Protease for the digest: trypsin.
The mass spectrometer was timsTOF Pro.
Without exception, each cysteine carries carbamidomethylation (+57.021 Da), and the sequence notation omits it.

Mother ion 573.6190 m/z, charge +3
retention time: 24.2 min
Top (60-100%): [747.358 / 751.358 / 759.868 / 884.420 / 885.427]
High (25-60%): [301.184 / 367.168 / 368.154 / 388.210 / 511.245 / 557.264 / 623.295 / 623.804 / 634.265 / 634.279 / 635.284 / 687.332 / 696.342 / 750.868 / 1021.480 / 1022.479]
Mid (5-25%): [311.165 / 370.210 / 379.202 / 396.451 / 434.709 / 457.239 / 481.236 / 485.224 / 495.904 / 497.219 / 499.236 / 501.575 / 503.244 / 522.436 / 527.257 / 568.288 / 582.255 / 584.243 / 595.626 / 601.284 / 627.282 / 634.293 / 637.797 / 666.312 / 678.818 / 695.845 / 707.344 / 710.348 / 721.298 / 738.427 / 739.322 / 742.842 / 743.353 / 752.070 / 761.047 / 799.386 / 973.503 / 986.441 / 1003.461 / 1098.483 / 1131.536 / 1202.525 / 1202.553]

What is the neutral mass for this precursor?
1717.835 Da = 3 × (m/z − 1.00728).

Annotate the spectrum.
y3 301.184
b3-H2O 311.165
y4-H2O 370.210
y4 388.210
b4 457.239
y5-H2O 485.224
y5 503.244
y9 2+ 511.245
y11-NH3 2+ 623.295
y6 634.293
b11 2+ 666.312
y12-NH3 2+ 687.332
y12 2+ 695.845
y12 2+ iso1 696.342
y7 747.358
y13-H2O 2+ 750.868
y13-NH3 2+ 751.358
y13 2+ 759.868
y8 884.420
y9-H2O 1003.461
y9 1021.480
y9 iso1 1022.479

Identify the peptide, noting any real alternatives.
{"SLQQQIHHIMDSPGK": "99%"}

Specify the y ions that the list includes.
y3, y4, y5, y6, y7, y8, y9, y12 and y13.